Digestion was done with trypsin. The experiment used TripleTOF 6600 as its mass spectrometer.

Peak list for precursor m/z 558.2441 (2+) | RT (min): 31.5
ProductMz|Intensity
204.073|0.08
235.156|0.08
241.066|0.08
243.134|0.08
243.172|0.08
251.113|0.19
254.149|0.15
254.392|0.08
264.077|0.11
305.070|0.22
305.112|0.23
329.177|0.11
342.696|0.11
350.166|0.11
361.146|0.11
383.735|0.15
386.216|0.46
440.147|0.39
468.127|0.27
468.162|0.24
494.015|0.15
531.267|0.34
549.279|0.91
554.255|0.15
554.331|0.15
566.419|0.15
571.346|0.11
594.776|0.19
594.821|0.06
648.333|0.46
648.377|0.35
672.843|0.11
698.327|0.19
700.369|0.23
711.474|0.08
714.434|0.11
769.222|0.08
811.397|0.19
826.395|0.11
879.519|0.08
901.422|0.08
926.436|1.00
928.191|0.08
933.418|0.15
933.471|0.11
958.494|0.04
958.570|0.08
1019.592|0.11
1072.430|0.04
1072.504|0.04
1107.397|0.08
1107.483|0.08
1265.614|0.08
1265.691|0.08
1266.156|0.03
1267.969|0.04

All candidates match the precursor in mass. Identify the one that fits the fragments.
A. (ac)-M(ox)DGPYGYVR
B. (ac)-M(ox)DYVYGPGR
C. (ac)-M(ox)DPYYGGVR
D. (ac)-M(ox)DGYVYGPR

B: (ac)-M(ox)DYVYGPGR. Ion matches (b and y): 4 for A, 7 for B, 3 for C and 3 for D.

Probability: 0.99
Peak identities: [(329.177, "y3"), (386.216, "y4"), (549.279, "y5"), (648.333, "y6"), (811.397, "y7"), (926.436, "y8"), (305.070, "b2"), (468.127, "b3"), (440.147, "a3")]